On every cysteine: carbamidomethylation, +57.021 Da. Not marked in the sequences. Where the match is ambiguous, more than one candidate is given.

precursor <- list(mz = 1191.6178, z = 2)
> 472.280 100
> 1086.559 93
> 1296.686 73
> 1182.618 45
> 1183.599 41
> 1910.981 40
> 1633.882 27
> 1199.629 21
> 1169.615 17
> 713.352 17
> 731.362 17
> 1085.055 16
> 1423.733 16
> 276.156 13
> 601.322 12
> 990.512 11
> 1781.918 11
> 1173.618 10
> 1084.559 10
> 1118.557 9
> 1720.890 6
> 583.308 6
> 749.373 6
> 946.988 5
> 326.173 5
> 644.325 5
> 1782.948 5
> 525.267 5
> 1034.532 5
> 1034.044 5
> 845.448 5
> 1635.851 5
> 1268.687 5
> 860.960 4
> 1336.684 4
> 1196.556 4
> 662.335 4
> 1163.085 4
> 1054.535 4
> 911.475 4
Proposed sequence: TLTSSATSPISHLPGSLMEPVEK (secure)
Precursor mass error: +2.6 ppm
Protein match: FAST kinase domain-containing protein 4 (TBRG4, Q969Z0)
Protein positions: 38-60
Species: Homo sapiens
Measured neutral mass: 2381.221 Da
Interpreted peaks: y(2) = 276.156; y(4) = 472.280; y(5) = 601.322; y(7) = 845.448; y(10) = 1086.559; y(11) = 1199.629; y(12) = 1336.684; y(13) = 1423.733; y(15) = 1633.882; y(16) = 1720.890; y(16)²⁺ = 860.960; y(17)²⁺ = 911.475; y(18)²⁺ = 946.988; y(19)²⁺ = 990.512; y(20)²⁺ = 1034.044; y(21)²⁺ = 1084.559; b(7) = 662.335; b(8) = 749.373; b(12) = 1183.599; b(13) = 1296.686; b(18) = 1781.918; b(19) = 1910.981; b(22)²⁺ = 1118.557; y(5)-H2O = 583.308; b(7)-H2O = 644.325; b(8)-H2O = 731.362; a(13) = 1268.687; p-H2O²⁺ = 1182.618; internal EPV = 326.173; y(21)²⁺ 13C = 1085.055

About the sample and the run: organism=Homo sapiens. Digestion enzyme: trypsin. Fragmentation was carried out by HCD.